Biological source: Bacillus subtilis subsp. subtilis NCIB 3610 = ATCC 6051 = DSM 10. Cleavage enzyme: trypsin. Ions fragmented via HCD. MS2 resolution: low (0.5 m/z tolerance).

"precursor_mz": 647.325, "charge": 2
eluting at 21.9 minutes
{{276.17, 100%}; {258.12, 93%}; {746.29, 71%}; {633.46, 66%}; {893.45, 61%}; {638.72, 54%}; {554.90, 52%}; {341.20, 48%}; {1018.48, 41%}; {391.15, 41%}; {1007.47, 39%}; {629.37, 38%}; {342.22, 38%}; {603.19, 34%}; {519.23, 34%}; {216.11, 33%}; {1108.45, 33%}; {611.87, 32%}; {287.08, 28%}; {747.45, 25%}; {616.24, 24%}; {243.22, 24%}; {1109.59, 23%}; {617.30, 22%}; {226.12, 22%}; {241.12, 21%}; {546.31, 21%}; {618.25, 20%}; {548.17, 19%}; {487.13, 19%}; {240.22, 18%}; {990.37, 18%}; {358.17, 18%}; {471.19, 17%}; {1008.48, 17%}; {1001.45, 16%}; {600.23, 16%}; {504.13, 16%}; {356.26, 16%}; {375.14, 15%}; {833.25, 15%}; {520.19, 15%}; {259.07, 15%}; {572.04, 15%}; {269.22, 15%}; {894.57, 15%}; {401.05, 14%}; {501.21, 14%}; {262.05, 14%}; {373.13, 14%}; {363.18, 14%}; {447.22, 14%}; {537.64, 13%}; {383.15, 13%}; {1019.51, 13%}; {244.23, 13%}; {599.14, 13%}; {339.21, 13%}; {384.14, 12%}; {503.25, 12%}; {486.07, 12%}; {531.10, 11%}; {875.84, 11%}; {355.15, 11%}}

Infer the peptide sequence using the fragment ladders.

The precursor at m/z 647.325 with charge 2+ has a neutral mass of 1292.635 Da.

y series from the C-terminal end, starting value H2O + H+ (19.018):
y2 276.17: +257.15 = maybe A + W, or C(+57.02) + P, or E + K/Q, or R + T; order not shown
y3 391.15: +114.98 = D
y4 519.23: +128.08 = K/Q
y5 633.46: +114.23 = N
y6 746.29: +112.83 = L/I
y7 893.45: +147.16 = F
y8 1007.47: +114.02 = N
y9 1108.45: +100.98 = T
Gap between the last y ion and the whole peptide (MH+): 185.19 = maybe A + N, or G + K/Q; order not shown

b ladder as read from the N-terminus, with a proton (1.007) as the base:
b(n) 287.08: +286.07 = a stretch that the mass alone does not identify
b(n) 401.05: +113.97 = N
b(n) 548.17: +147.12 = F
b(n) 1018.48: +470.31 = a stretch that the mass alone does not identify
Difference between MH+ less water and the last b ion: 257.15 = maybe A + W, or C(+57.02) + P, or E + K/Q, or R + T; order not shown

From these steps alone: <185.19>TNFLN(K/Q)D<257.15>. Mass does not tell L from I, so L stands for either.

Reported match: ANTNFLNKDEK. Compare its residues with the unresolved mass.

- AN: calculated 185.080, observed 185.19
- EK: calculated 257.138, observed 257.15
The peptide's calculated mass is 1292.636 Da.

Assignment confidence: 0.99
Annotated peaks: 276.17 -> y2 | 258.12 -> y2-H2O | 746.29 -> y6 | 633.46 -> y5 | 893.45 -> y7 | 554.90 -> y9^2+ | 1018.48 -> b9 | 391.15 -> y3 | 1007.47 -> y8 | 519.23 -> y4 | 1108.45 -> y9 | 611.87 -> y10^2+ | 287.08 -> b3 | 747.45 -> y6 isotope | 616.24 -> y5-NH3 | 1109.59 -> y9 isotope | 548.17 -> b5 | 1008.48 -> y8 isotope | 1001.45 -> b9-NH3 | 520.19 -> y4 isotope | 894.57 -> y7 isotope | 401.05 -> b4 | 501.21 -> y4-H2O | 373.13 -> a4 or y3-H2O | 447.22 -> y7^2+ | 383.15 -> b4-H2O | 1019.51 -> b9 isotope | 531.10 -> b5-NH3